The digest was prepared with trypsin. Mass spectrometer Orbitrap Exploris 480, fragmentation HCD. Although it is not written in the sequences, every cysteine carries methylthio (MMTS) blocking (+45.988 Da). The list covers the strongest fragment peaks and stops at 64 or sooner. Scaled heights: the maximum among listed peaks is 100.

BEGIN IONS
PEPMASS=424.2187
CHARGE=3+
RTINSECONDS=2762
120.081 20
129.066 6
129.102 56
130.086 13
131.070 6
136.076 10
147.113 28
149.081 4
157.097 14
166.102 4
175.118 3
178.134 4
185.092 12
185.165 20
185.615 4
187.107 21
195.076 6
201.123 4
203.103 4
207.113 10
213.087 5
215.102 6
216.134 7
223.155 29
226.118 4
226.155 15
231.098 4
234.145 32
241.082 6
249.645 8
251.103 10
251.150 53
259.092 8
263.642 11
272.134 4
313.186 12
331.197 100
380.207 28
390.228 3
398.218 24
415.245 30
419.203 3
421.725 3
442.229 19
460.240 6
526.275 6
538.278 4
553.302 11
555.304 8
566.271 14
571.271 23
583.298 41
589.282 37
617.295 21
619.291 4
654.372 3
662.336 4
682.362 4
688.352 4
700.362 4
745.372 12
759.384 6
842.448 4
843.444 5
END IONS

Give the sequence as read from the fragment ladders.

With m/z 424.2187 and charge 3+, the precursor has a neutral mass of 1269.634 Da.

y ions: C-terminus first, starting mass water plus a proton (19.018):
y1 147.113: +128.095 = K
y2 234.145: +87.032 = S
y3 331.197: +97.052 = P
y4 460.240: +129.043 = E
y5 589.282: +129.042 = E
y6 688.352: +99.070 = V
y7 745.372: +57.020 = G
Intact peptide (MH+) less the final y ion: 525.27 = a gap, left open

From the N-terminus, the b series, with one proton (1.007) as its origin:
b2 251.150: +250.143 = a gap that could be H + L/I
b3 398.218: +147.068 = F
b4 526.275: +128.057 = Q
b5 583.298: +57.023 = G
b6 682.362: +99.064 = V

Combined: [250.143]FQGVEEPSK. These steps give only the mass of each gap.

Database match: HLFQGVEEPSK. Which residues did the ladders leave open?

HL weighs 250.143, for the gap of 250.143.
Whole peptide: calculated 1269.635 Da, measured 1269.634.

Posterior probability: 0.99
Interpreted peaks:
- imm F, 120.081
- y1-H2O+, 129.102
- y1-NH3+, 130.086
- y1+, 147.113
- y3-H2O++, 157.097
- y3++, 166.102
- internal-PS, 185.092
- y2-H2O+, 216.134
- a2+, 223.155
- internal-EE-CO, 231.098
- y2+, 234.145
- internal-EE-H2O, 241.082
- b2+, 251.150
- internal-EE, 259.092
- b4++, 263.642
- y3-H2O+, 313.186
- y3+, 331.197
- b3-H2O+, 380.207
- b3+, 398.218
- y4-H2O+, 442.229
- y4+, 460.240
- b4+, 526.275
- a5+, 555.304
- b5-NH3+, 566.271
- y5-H2O+, 571.271
- b5+, 583.298
- y5+, 589.282
- a6+, 654.372
- b6+, 682.362
- y6+, 688.352
- y7+, 745.372